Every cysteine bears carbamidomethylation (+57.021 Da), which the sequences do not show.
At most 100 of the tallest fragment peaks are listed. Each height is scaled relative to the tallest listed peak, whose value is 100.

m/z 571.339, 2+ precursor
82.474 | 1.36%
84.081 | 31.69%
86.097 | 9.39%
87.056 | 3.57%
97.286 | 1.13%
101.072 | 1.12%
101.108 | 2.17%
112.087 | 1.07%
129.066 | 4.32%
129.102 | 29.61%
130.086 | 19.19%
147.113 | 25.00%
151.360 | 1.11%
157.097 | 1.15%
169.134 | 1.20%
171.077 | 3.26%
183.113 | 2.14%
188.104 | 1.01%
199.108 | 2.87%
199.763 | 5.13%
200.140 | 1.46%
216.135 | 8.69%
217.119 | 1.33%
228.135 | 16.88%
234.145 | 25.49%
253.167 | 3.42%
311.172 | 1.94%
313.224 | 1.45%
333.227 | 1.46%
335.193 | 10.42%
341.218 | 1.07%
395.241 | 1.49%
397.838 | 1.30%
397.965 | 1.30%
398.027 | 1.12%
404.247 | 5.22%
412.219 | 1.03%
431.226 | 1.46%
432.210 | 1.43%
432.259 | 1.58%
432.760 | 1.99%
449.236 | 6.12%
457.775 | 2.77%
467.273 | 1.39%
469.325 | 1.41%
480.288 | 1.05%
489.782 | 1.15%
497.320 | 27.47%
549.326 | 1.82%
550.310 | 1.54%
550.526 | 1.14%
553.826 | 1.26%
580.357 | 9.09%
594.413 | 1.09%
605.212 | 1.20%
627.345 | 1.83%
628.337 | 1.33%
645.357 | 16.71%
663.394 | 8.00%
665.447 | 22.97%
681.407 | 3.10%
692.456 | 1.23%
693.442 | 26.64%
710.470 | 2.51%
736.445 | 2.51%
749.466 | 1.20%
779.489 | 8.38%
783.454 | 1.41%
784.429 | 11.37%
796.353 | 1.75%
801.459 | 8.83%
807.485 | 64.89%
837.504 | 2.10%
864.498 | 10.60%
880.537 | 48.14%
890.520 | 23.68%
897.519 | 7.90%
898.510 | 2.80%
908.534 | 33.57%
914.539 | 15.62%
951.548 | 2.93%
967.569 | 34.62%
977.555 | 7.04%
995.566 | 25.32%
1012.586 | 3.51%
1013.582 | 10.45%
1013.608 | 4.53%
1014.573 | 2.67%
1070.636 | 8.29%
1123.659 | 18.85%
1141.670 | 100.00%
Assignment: AGVIRPVNTSK (prob. 99%)
PTMs: none
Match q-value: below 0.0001
Neutral mass: 1140.663 Da
Stretches of unproven order: P6-V7
Peak annotations: 1141.670 -> prec, 807.485 -> b8, 880.537 -> a9, 967.569 -> a10, 908.534 -> b9, 84.081 -> immonium K-NH3, 129.102 -> y1-H2O, 497.320 -> b5, 693.442 -> b7, 234.145 -> y2, 995.566 -> b10, 147.113 -> y1, 890.520 -> b9-H2O, 665.447 -> a7, 130.086 -> y1-NH3, 228.135 -> b3, 645.357 -> y6, 914.539 -> y8, 784.429 -> y7-NH3, 335.193 -> y3, 86.097 -> immonium L/I, 801.459 -> y7, 216.135 -> y2-H2O, 779.489 -> a8, 1070.636 -> y10, 897.519 -> y8-NH3, 977.555 -> b10-H2O, 449.236 -> y4, 404.247 -> b8^2+, 1013.608 -> y9, 129.066 -> b2, 87.056 -> immonium N, 457.775 -> y8^2+, 101.108 -> immonium K, 311.172 -> internal-PVN, 627.345 -> y6-H2O, 395.241 -> b8-H2O^2+, 431.226 -> y4-H2O, 200.140 -> a3, 313.224 -> a4, 432.210 -> y4-NH3, 469.325 -> a5, 783.454 -> y7-H2O, 467.273 -> internal-RPVN, 217.119 -> y2-NH3, 628.337 -> y6-NH3, 157.097 -> internal-GV, 101.072 -> a2, 341.218 -> b4, 112.087 -> immonium R-NH3, 480.288 -> b5-NH3, 412.219 -> internal-PVNT

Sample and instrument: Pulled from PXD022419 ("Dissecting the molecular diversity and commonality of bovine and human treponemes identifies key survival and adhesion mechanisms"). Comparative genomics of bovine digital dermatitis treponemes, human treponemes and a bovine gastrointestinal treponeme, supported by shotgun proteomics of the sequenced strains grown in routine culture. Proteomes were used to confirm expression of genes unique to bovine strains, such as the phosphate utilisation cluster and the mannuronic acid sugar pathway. Conditions of this sample: organism: Treponema phagedenis; material: cell pellet. The proteins had been digested by trypsin. The instrument in this experiment was Q Exactive.